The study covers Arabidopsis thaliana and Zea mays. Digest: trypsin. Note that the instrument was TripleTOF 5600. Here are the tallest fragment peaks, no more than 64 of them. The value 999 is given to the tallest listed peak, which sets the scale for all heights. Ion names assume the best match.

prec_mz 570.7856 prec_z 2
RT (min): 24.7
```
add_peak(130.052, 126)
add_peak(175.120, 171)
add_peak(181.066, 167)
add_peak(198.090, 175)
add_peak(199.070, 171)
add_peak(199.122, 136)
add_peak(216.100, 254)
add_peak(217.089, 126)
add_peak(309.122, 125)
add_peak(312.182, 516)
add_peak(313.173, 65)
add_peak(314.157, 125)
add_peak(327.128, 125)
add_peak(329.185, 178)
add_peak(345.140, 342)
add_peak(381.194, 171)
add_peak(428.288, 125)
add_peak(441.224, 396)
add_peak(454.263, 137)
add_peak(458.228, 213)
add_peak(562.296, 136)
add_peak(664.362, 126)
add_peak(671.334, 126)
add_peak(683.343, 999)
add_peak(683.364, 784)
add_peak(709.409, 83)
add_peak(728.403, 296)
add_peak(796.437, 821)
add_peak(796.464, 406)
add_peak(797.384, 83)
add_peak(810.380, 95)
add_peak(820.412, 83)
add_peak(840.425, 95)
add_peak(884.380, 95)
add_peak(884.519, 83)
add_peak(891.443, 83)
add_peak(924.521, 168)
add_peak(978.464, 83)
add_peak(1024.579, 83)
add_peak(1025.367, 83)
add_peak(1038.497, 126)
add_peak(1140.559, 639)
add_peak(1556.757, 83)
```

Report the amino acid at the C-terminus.
The residue is arginine (R).

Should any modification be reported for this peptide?
Yes, acetylation on the N-terminus.

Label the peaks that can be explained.
175.12 y(1); 312.18 y(2); 441.22 y(3); 683.34 y(5); 796.44 y(6); 924.52 y(7); 130.05 b(1); 217.09 b(2); 345.14 b(3); 458.23 b(4); 199.07 b(2)-H2O; 327.13 b(3)-H2O; 562.30 precursor-NH3++; 1140.56 precursor; 198.09 internal SQ-H2O; 216.10 internal SQ; 329.19 internal SQL

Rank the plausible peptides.
(ac)-SSQLIEEHR, probability 0.99

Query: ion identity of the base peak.
Peak m/z 683.343 -> y(5): the last 5 residues (IEEHR), charge 1+.

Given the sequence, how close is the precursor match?
The deviation from the calculated m/z of 570.7858 is -0.4 ppm.